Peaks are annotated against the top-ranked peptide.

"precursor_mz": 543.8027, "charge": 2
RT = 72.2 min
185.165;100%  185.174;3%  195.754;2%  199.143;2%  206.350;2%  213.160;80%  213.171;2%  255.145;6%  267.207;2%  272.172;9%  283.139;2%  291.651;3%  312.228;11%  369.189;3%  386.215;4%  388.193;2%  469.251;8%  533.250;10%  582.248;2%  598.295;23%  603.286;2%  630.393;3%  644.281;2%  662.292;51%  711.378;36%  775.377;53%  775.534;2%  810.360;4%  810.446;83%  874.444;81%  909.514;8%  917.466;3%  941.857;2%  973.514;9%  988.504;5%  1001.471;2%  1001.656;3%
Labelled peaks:
- y2 +PR, 272.17
- y3 +N, 386.22
- y4 +M[+15.9949], 533.25
- y5 +E, 662.29
- y6 +I, 775.38
- y6++, 388.19
- y7 +V, 874.44
- y8 +V, 973.51
- b2 +IV, 213.16
- b3 +V, 312.23
- y2-NH3, 255.15
- y3-NH3, 369.19
- y4-CH4SO, 469.25
- y5-CH4SO, 598.30
- y5-H2O, 644.28
- y6-CH4SO, 711.38
- y7-CH4SO, 810.45
- y8-CH4SO, 909.51
- a2, 185.17
- int VV, 199.14
Possible identities:
1. IVVIEM[+15.9949]NPR | 0.99
Modified residues: oxidation on M6; Elemental formula: C47H83N13O14S; Theoretical neutral mass: 1085.5903 Da; Explained intensity: 93%; Protein: Carbamoyl-phosphate synthase, medium subunit (carB1, Q8KBW0); Protein positions: 295-303; Taxon: Chlorobaculum tepidum; Observed mass: 1085.591 Da; Stretches of unproven order: P8-R9

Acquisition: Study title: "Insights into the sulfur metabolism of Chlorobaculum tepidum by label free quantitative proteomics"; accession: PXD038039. Organism of origin: Chlorobaculum tepidum TLS. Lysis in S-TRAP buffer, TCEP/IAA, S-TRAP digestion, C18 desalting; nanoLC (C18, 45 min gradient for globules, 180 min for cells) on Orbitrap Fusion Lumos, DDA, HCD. Sample conditions: material: whole cell lysate; time: 20 hours post incubation. For digestion, trypsin was used. Peptides were fragmented with HCD.